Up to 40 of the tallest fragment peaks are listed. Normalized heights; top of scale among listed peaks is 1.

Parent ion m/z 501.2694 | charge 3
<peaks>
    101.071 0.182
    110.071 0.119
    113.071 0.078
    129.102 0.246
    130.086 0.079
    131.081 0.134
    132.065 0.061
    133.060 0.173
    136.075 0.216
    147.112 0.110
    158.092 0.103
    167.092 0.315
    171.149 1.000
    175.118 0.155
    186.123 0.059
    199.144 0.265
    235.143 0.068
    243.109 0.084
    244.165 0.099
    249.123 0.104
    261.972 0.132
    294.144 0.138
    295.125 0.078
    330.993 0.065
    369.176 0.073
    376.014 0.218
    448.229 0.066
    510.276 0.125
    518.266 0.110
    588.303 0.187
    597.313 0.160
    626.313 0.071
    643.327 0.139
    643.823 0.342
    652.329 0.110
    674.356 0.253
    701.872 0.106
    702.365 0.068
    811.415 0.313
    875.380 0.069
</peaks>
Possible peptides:
1) VVQGLH(+57.02)HGVSQAGR | 70%
2) other | 30%
Marked peaks: Imm-Q at 101.071, Imm-H at 110.071, y(1)-NH3 at 158.092, a(2) at 171.149, y(1) at 175.118, b(2) at 199.144, y(5) at 518.266, y(11)++ at 588.303, y(12)-H2O++ at 643.327, y(12)-NH3++ at 643.823, y(12)++ at 652.329, y(7) at 674.356, y(13)++ at 701.872, y(8) at 811.415

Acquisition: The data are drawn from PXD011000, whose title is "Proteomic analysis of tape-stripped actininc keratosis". Material from Homo sapiens was analysed. enzyme=trypsin. Tandem mass spectra were obtained on Q Exactive by means of HCD fragmentation.